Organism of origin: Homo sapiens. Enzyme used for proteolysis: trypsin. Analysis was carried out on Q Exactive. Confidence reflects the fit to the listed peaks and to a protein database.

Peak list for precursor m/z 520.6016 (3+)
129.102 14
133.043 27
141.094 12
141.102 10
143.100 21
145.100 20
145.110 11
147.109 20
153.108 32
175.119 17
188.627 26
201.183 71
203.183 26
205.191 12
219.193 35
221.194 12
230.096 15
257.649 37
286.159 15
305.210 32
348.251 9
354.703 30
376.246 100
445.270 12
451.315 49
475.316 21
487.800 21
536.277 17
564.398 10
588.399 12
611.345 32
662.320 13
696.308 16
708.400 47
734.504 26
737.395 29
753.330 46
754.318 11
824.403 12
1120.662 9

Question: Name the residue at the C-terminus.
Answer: K, lysine.

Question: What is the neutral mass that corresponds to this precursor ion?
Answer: 1558.783 Da, from (m/z − 1.00728) × 3.

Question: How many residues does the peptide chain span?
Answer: Residue count: 8.

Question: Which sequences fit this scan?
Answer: [iTRAQ8plex]-AC[Carbamidomethyl]C[Carbamidomethyl]GVPC[Carbamidomethyl]K[iTRAQ8plex]
Probability: 0.99

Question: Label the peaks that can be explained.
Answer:
- 133.043: imm(C(cam))
- 305.210: intact tag
- 348.251: a1
- 354.703: y3 2+
- 376.246: b1
- 451.315: y1
- 536.277: b2
- 611.345: y2
- 696.308: b3
- 708.400: y3
- 753.330: b4

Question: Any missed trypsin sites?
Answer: There are none.

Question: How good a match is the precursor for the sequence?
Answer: The theoretical m/z is 520.6033, which gives an error of -3.2 ppm.